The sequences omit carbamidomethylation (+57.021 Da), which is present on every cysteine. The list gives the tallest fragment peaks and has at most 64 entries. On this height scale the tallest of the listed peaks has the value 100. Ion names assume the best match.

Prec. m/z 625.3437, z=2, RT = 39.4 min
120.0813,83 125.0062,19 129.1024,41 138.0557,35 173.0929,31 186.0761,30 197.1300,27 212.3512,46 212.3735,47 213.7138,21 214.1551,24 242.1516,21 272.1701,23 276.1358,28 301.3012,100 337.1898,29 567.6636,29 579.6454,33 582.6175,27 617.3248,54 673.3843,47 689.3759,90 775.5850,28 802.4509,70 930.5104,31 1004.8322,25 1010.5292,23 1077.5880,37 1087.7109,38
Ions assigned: imm(F) = 120.08, b2 = 173.09, y2 = 272.17, y6 = 689.38, y7 = 802.45, y8 = 930.51, y9 = 1077.59
Top candidate: TAFQISMAKPR, probability 99%
Formula: C55H92N16O15S
Theoretical neutral mass: 1248.6649 Da
Precursor error: +6.4 ppm
Matched intensity: 32%
Backbone bonds with an ion: 5 of 10
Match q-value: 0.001
From protein: Cartilage intermediate layer protein 1 (CILP, O75339)
Residues: 872-882
Precursor neutral mass: 1248.673 Da

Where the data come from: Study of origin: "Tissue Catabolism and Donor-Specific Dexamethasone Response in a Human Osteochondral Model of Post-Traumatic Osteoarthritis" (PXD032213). Species of origin: Homo sapiens. The sample: material: articular cartilage; clinical group: normal (Collins grade 0-1); treatment: no treatment; time: 21 days culture; medium: low-glucose phenol red-free DMEM. Proteins were subjected to digestion with trypsin. The fragmentation method was HCD, and the measurements were made on Q Exactive HF-X.